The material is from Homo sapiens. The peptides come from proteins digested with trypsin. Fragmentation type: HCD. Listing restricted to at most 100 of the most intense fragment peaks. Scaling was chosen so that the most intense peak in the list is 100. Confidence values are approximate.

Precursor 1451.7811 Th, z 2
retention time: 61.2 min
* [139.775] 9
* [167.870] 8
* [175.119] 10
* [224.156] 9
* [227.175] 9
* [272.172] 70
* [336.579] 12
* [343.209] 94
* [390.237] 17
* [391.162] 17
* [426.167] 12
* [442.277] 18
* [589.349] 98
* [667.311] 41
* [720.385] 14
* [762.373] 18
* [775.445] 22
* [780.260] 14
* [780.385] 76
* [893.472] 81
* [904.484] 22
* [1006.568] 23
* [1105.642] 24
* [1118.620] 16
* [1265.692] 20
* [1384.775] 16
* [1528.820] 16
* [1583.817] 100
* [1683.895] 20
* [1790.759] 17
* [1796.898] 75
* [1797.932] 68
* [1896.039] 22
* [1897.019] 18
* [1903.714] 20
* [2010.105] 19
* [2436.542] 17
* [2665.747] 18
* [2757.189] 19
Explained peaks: 175.119: y1, 272.172: y2, 343.209: y3, 442.277: y4, 589.349: y5, 775.445: y7, 904.484: y8, 1118.620: y10, 1265.692: y11, 1583.817: y14, 1796.898: y16, 1896.039: y17, 227.175: b2, 390.237: b3, 780.385: b6, 893.472: b7, 1006.568: b8, 1105.642: b9, 762.373: b6-H2O, 391.162: internal FDQ, 426.167: internal YFD
Sequence: IIYFDQILVNVGNFFTLESVFVAPR at M+1
Conf.: low
Also possible: IIYFDQILVN(deam)VGNFFTLESVFVAPR - low
Protein: Cerebellin-4 (CBLN4, Q9NTU7)
Position in protein: 92-116
Organism: Homo sapiens